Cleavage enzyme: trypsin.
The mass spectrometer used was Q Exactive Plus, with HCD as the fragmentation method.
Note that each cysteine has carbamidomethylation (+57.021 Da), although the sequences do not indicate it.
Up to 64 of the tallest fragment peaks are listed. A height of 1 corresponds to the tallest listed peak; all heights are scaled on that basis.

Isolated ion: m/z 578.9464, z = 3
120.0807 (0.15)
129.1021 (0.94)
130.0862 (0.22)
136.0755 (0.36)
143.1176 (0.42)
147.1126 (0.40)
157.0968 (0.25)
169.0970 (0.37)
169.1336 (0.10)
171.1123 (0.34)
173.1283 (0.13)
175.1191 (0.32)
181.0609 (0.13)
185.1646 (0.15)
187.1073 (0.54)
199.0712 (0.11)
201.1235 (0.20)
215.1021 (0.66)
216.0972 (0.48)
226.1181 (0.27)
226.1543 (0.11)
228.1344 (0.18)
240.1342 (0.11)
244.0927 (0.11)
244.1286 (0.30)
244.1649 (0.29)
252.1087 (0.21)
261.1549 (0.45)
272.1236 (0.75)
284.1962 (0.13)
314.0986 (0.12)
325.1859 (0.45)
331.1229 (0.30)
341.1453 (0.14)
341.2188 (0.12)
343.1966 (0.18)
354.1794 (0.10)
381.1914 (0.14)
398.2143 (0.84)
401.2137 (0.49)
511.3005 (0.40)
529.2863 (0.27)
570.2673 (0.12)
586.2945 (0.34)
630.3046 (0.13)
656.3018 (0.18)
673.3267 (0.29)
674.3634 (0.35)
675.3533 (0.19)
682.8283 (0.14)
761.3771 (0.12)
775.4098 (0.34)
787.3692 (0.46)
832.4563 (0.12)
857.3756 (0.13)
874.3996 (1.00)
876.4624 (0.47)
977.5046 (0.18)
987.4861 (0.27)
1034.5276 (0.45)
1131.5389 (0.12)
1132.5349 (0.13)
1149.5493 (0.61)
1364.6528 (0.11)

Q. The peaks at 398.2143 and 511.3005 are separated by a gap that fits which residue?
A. Peak-to-peak difference 113.0862; matches leucine or isoleucine (L/I), residue mass 113.0841.

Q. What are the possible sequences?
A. VDGVSQDGTTTYIHNK - 0.99

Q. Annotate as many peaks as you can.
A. 129.1021 (y1-H2O), 130.0862 (y1-NH3), 136.0755 (immonium Y), 147.1126 (y1), 157.0968 (GV internal), 187.1073 (a2), 215.1021 (b2), 216.0972 (SQ internal), 244.0927 (QD internal), 244.1286 (a3), 252.1087 (HN internal), 261.1549 (y2), 272.1236 (b3), 331.1229 (SQD internal), 381.1914 (y3-NH3), 398.2143 (y3), 511.3005 (y4), 586.2945 (b6), 630.3046 (y11-H2O++), 674.3634 (y5), 682.8283 (y12++), 775.4098 (y6), 876.4624 (y7), 977.5046 (y8), 1034.5276 (y9), 1131.5389 (y10-H2O), 1132.5349 (y10-NH3), 1149.5493 (y10), 1364.6528 (y12)

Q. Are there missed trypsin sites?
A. No.

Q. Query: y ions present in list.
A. y1, y2, y3, y4, y5, y6, y7, y8, y9, y10 and y12.

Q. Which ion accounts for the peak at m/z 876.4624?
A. The m/z 876.4624 peak is y7, meaning the last 7 residues (TTYIHNK), charge 1+.